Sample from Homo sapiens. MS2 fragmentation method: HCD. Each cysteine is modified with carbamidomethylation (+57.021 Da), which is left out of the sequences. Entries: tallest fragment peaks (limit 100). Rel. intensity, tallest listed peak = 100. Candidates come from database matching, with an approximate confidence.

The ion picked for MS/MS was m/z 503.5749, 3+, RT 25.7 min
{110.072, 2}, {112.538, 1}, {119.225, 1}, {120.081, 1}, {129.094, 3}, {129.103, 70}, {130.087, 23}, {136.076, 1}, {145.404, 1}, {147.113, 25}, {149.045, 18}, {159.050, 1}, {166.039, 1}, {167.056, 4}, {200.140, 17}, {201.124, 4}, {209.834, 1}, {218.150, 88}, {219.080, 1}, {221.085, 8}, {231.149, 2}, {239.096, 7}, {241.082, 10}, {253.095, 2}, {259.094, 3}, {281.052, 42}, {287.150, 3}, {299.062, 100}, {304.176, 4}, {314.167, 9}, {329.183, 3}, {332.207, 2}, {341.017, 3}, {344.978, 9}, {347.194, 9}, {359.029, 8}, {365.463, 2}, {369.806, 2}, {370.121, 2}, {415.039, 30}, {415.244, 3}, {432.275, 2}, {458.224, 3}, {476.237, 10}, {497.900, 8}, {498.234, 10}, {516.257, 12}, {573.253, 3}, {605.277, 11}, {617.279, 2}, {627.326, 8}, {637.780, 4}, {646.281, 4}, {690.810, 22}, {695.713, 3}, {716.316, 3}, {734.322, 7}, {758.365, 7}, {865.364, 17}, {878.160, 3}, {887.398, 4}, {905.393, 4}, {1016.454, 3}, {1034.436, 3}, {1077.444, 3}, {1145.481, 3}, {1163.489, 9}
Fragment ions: 218.150: y2, 129.103: y1-H2O, 147.113: y1, 130.087: y1-NH3, 690.810: y11++, 865.364: y7, 200.140: y2-H2O, 516.257: internal-FRPD, 605.277: y5, 476.237: y4, 498.234: prec-NH3+++ 13C, 241.082: internal-EE-H2O, 314.167: b5-NH3++, 347.194: y3, 627.326: b5-NH3, 497.900: prec-NH3+++, 734.322: y6, 758.365: b6-NH3, 637.780: b10-NH3++, 646.281: b10++, 304.176: internal-FR, 201.124: y2-NH3, 1077.444: y9, 329.183: y3-H2O, 259.094: internal-EE, 1016.454: b8-NH3, 573.253: b9-NH3++, 458.224: y4-H2O, 415.244: b3-NH3, 716.316: y6-H2O, 617.279: y10++, 432.275: b3, 120.081: imm(F)
Match: KFRPDMEEEEAK
Probability correct: 99%
Could also be: -
Modified residues: none; Precursor error: +3.4 ppm; Bond coverage: 10 of 11; From protein: Proteasome subunit beta type-7 (PSMB7, Q99436); Organism: Homo sapiens